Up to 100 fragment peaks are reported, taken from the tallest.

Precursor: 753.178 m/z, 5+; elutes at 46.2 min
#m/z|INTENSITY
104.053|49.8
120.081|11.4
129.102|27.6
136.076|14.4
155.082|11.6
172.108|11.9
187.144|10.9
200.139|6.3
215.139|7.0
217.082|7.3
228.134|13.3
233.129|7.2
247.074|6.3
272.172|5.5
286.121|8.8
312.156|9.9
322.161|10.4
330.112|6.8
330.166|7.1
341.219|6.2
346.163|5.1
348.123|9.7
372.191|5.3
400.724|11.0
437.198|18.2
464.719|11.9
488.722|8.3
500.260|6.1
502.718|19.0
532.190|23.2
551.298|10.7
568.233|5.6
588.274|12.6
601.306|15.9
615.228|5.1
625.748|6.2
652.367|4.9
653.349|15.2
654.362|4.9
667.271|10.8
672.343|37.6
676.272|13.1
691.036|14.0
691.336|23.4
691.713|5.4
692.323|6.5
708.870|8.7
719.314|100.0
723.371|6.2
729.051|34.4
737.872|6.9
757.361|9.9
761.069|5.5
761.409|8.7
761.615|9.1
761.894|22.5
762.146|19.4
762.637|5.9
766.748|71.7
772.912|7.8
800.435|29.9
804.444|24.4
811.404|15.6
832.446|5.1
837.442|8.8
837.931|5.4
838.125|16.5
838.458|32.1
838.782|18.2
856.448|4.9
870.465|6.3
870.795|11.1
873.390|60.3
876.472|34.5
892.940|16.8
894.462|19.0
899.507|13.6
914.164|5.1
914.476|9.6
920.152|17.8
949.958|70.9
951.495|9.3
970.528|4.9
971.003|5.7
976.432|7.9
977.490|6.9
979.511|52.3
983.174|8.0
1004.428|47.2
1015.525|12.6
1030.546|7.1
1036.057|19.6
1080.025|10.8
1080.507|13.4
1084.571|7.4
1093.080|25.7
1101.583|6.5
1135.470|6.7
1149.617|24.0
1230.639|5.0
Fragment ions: 272.172 (y2) | 500.260 (y4) | 601.306 (y5) | 672.343 (y6) | 800.435 (y7) | 400.724 (y7++) | 899.507 (y8) | 1030.546 (y9) | 1101.583 (y10) | 551.298 (y10++) | 1230.639 (y11) | 708.870 (y13++) | 772.912 (y14++) | 837.442 (y15++) | 894.462 (y16++) | 979.511 (y18++) | 653.349 (y18+++) | 1036.057 (y19++) | 691.036 (y19+++) | 1093.080 (y20++) | 729.051 (y20+++) | 1149.617 (y21++) | 766.748 (y21+++) | 804.444 (y22+++) | 838.125 (y23+++) | 876.472 (y24+++) | 920.152 (y25+++) | 588.274 (b6) | 719.314 (b7) | 873.390 (b9) | 437.198 (b9++) | 1004.428 (b10) | 502.718 (b10++) | 1135.470 (b11) | 568.233 (b11++) | 625.748 (b12++) | 676.272 (b13++) | 1084.571 (y10-NH3) | 971.003 (y18-NH3++) | 667.271 (b13-H2O++) | 976.432 (a10) | 155.082 (internal PG) | 187.144 (internal TI-CO) | 200.139 (internal KA) | 215.139 (internal TI) | 217.082 (internal ES) | 228.134 (internal LN) | 247.074 (internal MD) | 286.121 (internal MPG) | 312.156 (internal DTI-H2O) | 330.112 (internal ESM-H2O) | 330.166 (internal DTI) | 341.219 (internal ILN) | 348.123 (internal ESM) | 372.191 (internal NEK) | 532.190 (internal PGMMD) | 104.053 (imm M) | 838.458 (y23+++ 13C)
Putative IDs:
#1 SGARESMPGMMDTILNLGLNEKSVEAMVKATNNPR (confident, 99%)
Modified residues: none
Chemical formula: C155H265N47O53S4
Share of listed intensity explained: 69%
Bonds covered: 24 of 34
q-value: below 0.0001
Taxon: Akkermansia muciniphila
Measured neutral mass: 3760.854 Da
Order not shown by the fragments: S1-S6, P8-G9, G18-L19, S23-V24, P34-R35

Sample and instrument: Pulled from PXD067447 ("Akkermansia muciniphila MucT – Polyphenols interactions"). Source organism: Akkermansia muciniphila ATCC BAA-835. Conditions of this sample: strain: MucT (ATCC BAA-835); material: cells; medium: basal medium; treatment: vehicle control; time: 12 h. Protease used: trypsin. Measured on Orbitrap Exploris 480 (HCD).